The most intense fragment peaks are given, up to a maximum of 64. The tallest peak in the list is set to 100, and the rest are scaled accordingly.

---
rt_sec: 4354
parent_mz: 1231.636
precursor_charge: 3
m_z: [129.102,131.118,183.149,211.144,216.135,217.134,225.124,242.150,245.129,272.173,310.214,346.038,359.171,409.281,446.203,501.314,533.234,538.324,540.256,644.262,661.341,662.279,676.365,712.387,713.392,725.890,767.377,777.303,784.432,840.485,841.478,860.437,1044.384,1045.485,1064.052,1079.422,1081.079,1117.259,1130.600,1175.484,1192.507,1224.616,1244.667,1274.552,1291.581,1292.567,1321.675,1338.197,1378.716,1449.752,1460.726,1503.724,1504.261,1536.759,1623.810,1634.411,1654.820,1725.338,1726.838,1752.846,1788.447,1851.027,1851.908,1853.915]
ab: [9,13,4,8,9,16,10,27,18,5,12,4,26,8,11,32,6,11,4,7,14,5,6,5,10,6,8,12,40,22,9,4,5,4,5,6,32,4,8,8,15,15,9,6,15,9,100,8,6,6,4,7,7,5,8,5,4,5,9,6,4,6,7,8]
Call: LQPFNSSEDSTNLVPLVVESSKPPEVDAPDKTPR - 90%
Chemical formula: C161H258N42O57
Monoisotopic mass: 3691.8581 Da
Protein match: Soluble lamin-associated protein of 75 kDa (FAM169A, Q9Y6X4)
Protein positions: 458-491
Species: Homo sapiens
Neutral mass: 3691.886 Da
Order taken from the database: L1-Q2, P3-D9, S10-L13, P15-V17, P24-D27, P29-D30, K31-T32, P33-R34
Annotation:
mz,ion
1321.675,y12
784.432,y7
501.314,y4
1081.079,y20++
242.150,b2
359.171,int. PFN
245.129,int. PF
217.134,int. PF-CO
1224.616,y11
661.341,y12++
310.214,int. LVP
538.324,int. PLVVE
446.203,int. PFNS
225.124,b2-NH3
713.392,y6
216.135,int. SK
211.144,int. PL
1338.197,y25++
1130.600,y21++
409.281,int. VPLV
1623.810,y15
1851.908,y17
533.234,int. PFNSS
1449.752,y13
1752.846,y16
662.279,int. PFNSSE
272.173,y2
183.149,int. PL-CO

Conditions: The sample was taken from Homo sapiens. Experimental condition: clinical group: histologically normal; time: adult; material: testis; extract: basic reversed-phase peptide fractionation; method: basic reversed-phase fractionation, LTQ Orbitrap Elite; fraction: 15. The protease here was trypsin. Fragmentation mode: HCD.